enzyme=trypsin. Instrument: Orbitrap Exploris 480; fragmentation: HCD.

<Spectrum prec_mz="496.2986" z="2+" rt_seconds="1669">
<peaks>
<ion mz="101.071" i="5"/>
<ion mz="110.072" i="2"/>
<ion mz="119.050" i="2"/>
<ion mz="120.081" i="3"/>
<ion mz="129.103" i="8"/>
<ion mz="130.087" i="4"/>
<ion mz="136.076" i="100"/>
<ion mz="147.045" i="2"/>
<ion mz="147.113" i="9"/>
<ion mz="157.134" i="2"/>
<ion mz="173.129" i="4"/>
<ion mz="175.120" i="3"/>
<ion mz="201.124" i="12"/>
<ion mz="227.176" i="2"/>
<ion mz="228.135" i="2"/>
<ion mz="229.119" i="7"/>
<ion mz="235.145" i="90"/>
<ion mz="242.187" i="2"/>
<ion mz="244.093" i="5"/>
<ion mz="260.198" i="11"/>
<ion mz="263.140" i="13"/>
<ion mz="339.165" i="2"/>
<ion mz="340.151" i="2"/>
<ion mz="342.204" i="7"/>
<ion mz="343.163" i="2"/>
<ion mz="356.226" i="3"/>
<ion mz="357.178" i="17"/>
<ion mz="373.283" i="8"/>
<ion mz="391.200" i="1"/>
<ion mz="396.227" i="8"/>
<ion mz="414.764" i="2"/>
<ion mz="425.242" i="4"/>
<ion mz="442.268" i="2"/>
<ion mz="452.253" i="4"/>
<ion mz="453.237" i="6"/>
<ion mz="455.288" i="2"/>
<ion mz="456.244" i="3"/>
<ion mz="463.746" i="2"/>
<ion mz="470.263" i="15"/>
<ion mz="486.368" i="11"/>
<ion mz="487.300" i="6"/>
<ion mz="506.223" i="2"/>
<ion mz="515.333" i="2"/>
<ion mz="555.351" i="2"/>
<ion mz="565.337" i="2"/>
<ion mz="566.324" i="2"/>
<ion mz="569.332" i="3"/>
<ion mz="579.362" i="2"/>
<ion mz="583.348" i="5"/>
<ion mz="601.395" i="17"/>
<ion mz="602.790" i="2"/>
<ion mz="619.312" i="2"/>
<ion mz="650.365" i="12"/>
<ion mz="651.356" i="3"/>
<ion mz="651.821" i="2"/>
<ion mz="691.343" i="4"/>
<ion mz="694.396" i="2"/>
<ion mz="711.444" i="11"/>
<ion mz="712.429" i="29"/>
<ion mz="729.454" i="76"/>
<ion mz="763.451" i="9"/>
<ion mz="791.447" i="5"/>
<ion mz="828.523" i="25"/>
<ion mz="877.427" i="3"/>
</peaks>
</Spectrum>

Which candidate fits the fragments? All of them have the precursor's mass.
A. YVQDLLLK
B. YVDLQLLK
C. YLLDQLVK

Option A. Matched ions (b and y): 12 for A, 8 for B and 3 for C.

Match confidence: confident
Marked peaks:
  147.11 y1
  260.20 y2
  373.28 y3
  486.37 y4
  601.40 y5
  729.45 y6
  828.52 y7
  414.76 y7^2+
  263.14 b2
  391.20 b3
  506.22 b4
  619.31 b5
  129.10 y1-H2O
  130.09 y1-NH3
  242.19 y2-H2O
  711.44 y6-H2O
  712.43 y6-NH3
  356.23 y6-H2O^2+
  235.15 a2
  201.12 int. DL-CO
  227.18 int. LL
  228.14 int. VQ
  229.12 int. DL
  244.09 int. QD
  342.20 int. DLL
  343.16 int. VQD
  357.18 int. QDL
  455.29 int. DLLL
  470.26 int. QDLL
  101.07 imm(Q)
  136.08 imm(Y)